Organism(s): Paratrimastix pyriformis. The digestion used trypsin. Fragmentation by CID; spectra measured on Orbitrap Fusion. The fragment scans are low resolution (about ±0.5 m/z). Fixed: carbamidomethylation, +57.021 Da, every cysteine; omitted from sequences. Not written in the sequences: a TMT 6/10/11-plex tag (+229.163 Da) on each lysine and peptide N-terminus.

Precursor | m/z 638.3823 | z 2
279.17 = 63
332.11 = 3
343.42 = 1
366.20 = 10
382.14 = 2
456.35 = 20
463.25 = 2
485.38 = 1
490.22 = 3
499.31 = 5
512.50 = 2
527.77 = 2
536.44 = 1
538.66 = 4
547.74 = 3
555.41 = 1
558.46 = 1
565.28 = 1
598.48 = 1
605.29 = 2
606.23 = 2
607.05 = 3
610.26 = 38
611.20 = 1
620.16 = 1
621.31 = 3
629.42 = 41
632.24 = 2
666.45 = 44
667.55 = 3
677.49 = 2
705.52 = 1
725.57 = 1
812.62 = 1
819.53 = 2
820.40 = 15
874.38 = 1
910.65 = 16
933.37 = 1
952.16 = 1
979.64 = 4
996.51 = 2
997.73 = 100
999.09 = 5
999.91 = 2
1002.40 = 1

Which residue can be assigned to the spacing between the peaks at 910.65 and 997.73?
A gap of 87.08 fits serine (S), residue mass 87.03.

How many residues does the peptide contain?
Its length is 9 residues.

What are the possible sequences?
1. IIPLPFSPY (very strong, 99%)

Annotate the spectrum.
| m/z | ion |
|---|---|
| 997.73 | b7 |
| 279.17 | y2 |
| 666.45 | b4 |
| 629.42 | precursor-H2O++ |
| 610.26 | y5 |
| 456.35 | b2 |
| 910.65 | b6 |
| 820.40 | y7 |
| 366.20 | y3 |
| 979.64 | b7-H2O |
| 667.55 | b4 iso1 |
| 611.20 | y5 iso1 |

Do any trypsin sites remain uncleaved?
No site was missed.

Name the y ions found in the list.
y2, y3, y5 and y7.

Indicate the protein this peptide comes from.
Ribosomal protein L1 (PAPYR_10299, A0ABQ8UA40), residues 50 to 58.

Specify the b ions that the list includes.
b2, b4, b6 and b7.